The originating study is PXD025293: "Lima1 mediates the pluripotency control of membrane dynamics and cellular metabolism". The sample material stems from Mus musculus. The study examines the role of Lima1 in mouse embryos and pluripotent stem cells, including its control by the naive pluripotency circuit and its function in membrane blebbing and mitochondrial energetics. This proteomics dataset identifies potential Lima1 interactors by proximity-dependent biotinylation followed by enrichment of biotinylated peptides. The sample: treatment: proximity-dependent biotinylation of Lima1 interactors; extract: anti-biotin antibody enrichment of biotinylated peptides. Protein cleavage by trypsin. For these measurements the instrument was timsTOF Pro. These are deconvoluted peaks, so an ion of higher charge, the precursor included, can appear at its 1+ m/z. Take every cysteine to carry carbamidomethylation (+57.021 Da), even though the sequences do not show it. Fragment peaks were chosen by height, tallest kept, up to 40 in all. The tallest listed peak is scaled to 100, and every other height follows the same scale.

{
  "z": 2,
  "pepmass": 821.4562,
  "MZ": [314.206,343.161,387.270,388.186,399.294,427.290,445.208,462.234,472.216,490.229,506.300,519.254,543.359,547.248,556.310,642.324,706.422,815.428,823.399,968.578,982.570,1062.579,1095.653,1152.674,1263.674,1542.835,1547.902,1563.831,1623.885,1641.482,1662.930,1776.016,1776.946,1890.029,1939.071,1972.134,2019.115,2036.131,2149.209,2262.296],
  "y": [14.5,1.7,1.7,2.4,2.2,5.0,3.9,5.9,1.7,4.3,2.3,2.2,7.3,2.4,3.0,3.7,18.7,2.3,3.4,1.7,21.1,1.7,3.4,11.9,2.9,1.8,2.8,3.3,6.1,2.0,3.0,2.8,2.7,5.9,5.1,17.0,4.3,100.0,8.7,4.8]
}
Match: GLDGFGLYLYGVVLR (prob. 99%)
Modified residues: none; Theoretical neutral mass: 1640.8926 Da; Precursor error: +3.2 ppm; Bond coverage: 8 of 14; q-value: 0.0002; Source protein: Cell division cycle protein 23 homolog (Cdc23, Q8BGZ4); Order not fixed by the main ion series: G1-G4, G11-V12, V13-R15
Fragment annotation:
343.16,b4+
387.27,y3+
462.23,a5+
472.22,b5-H2O+
490.23,b5+
519.25,a6+
543.36,y5+
547.25,b6+
642.32,b7-H2O+
706.42,y6+
823.40,b8+
982.57,y8+
1095.65,y9+
1152.67,y10+